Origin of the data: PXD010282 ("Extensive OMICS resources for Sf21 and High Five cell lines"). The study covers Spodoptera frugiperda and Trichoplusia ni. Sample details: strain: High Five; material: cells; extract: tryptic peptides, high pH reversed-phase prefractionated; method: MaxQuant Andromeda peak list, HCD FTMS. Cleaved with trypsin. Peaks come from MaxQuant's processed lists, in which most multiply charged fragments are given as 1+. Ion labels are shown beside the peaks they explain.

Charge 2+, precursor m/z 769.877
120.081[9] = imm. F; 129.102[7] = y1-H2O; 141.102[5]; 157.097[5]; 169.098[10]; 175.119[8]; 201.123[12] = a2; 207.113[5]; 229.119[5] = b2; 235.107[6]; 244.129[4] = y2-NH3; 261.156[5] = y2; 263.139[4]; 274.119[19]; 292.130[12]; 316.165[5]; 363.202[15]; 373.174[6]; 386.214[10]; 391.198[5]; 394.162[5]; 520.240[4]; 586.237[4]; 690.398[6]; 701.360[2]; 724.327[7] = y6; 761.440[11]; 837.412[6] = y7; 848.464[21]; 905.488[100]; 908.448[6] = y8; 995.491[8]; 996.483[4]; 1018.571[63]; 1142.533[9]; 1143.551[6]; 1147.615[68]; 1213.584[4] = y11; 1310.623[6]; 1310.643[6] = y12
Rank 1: DIPAFSALANYDNK
Certainty: 99%
PTMs: none
Molecular formula: C69H103N17O23
Backbone bonds with an ion: 6 of 13
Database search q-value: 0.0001
From protein: Interleukin-1 receptor-associated kinase 4-like (LOC113500756, A0A7E5W9X9)
Location: 188-201
Measured neutral mass: 1537.739 Da